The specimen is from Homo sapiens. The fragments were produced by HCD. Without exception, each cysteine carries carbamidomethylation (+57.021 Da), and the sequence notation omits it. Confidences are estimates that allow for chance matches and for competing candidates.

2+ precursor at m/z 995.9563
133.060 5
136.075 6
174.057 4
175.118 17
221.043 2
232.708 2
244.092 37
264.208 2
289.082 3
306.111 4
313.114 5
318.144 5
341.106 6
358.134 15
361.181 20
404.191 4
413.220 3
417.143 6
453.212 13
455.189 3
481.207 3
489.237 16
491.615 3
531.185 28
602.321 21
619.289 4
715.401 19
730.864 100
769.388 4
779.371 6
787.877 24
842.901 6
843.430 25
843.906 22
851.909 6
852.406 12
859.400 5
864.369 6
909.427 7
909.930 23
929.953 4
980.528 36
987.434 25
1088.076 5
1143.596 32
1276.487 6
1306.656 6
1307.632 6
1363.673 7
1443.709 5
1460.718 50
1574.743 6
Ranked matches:
1) [+42.0106]-MDQNPGYYHQLLQGER 99%
Modifications: acetylation on the N-terminus
Elemental formula: C86H127N25O28S
Monoisotopic mass: 1989.9003 Da
Precursor error: -1.1 ppm
Explained intensity: 78%
Cleavages seen: 13 of 15
From protein: Growth hormone-regulated TBC protein 1 (GRTP1, Q5TC63)
Location: 88-103
Measured neutral mass: 1989.898 Da
Residues whose order the peaks leave open: H9-Q10, G14-E15
Assignments: 175.118 y_1, 361.181 y_3, 489.237 y_4, 602.321 y_5, 715.401 y_6, 980.528 y_8, 1143.596 y_9, 1306.656 y_10, 1363.673 y_11, 1460.718 y_12, 730.864 y_12 2+, 1574.743 y_13, 787.877 y_13 2+, 851.909 y_14 2+, 909.427 y_15 2+, 174.057 b_1, 289.082 b_2, 417.143 b_3, 531.185 b_4, 1276.487 b_10, 1443.709 y_12-NH3, 779.371 y_13-NH3 2+, 842.901 y_14-H2O 2+, 987.434 precursor-NH3 2+, 244.092 int(DQ), 318.144 int(PGY), 358.134 int(DQN), 455.189 int(DQNP), 481.207 int(PGYY), 136.075 immonium Y, 852.406 y_14 2+ iso1